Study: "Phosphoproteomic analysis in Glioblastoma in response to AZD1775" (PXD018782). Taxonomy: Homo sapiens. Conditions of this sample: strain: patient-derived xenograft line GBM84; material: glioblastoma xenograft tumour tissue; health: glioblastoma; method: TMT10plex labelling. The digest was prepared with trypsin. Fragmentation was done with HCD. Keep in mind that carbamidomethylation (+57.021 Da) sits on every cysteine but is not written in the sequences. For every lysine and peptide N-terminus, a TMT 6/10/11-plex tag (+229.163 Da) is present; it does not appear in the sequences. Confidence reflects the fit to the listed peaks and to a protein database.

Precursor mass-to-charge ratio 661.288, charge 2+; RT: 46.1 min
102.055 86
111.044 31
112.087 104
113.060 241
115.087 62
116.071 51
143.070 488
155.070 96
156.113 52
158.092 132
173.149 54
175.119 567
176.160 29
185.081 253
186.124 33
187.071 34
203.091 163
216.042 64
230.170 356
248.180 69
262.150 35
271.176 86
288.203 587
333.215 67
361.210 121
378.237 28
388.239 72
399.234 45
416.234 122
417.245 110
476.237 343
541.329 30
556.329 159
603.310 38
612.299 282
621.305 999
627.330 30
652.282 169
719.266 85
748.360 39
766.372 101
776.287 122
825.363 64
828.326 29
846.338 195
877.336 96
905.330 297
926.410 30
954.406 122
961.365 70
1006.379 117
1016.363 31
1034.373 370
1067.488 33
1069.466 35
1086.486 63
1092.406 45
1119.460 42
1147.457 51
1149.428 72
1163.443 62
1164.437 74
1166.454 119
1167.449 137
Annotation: 175.119 y1 | 288.203 y2 | 417.245 y3 | 603.310 y5 | 846.338 y6 | 961.365 y7 | 361.210 b1 | 476.237 b2 | 719.266 b3 | 776.287 b4 | 905.330 b5 | 1034.373 b6 | 1147.457 b7 | 158.092 y1-NH3 | 271.176 y2-NH3 | 399.234 y3-H2O | 828.326 y6-H2O | 1016.363 b6-H2O | 333.215 a1 | 877.336 a5 | 1006.379 a6 | 1119.460 a7 | 612.299 prec-H3PO4++ | 652.282 prec-H2O++ | 187.071 GE internal | 102.055 imm E | 112.087 imm R-NH3 | 216.042 imm Y(ph) | 230.170 cleaved tag
Suggested sequence: MDY(+79.97)GEELR [99%]
Mods: phosphorylation on Y3; Elemental formula: C50[13C]4H86N12[15N]O21PS; Bonds covered: 7 of 7; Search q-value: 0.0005; Protein match: Synaptotagmin-11 (SYT11, Q9BT88); Position in protein: 126-133; Protein's organism: Homo sapiens; Stretches of unproven order: none